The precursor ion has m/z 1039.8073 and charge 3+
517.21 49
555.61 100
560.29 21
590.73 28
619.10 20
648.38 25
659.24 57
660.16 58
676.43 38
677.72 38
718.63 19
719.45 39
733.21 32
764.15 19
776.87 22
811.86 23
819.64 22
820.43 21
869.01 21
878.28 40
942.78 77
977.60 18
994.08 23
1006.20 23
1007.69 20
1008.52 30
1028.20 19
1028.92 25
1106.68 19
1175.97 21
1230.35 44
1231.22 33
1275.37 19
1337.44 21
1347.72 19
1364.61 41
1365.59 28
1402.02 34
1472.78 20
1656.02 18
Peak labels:
m/z 977.60: y10
m/z 1106.68: y11
m/z 1364.61: y13
m/z 1230.35: y25^2+
m/z 659.24: b5
m/z 555.61: b9^2+
m/z 590.73: b10^2+
m/z 619.10: b11^2+
m/z 676.43: b13^2+
m/z 733.21: b14^2+
m/z 776.87: b15^2+
m/z 1006.20: b19^2+
m/z 560.29: a4
m/z 517.21: y5 or b3
m/z 819.64: b16^2+ or y8
m/z 1365.59: y13 13C
Peptide call: [TMT6plex]-SEAAAPHTDAGGGLSSDEEEGTSSQAEAAR (very likely, 90%)
Chemical formula: C121[13C]4H198N37[15N]O55 | Calculated monoisotopic mass: 3116.3969 Da | Precursor error: +1.0 ppm | Bonds covered: 10 of 29 | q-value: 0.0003 | Source protein: DNA repair protein complementing XP-C cells (XPC, Q01831) | Taxon: Homo sapiens | Measured neutral mass: 3116.400 Da

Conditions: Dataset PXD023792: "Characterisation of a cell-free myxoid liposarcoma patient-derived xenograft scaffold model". The sample was taken from Homo sapiens. Conditions of this sample: material: decellularised tumour scaffold; clinical group: myxoid liposarcoma. The protease here was trypsin. Fragment spectra were generated by CID and measured on Orbitrap Fusion. Fragment masses are of low resolution, good to about 0.5 m/z.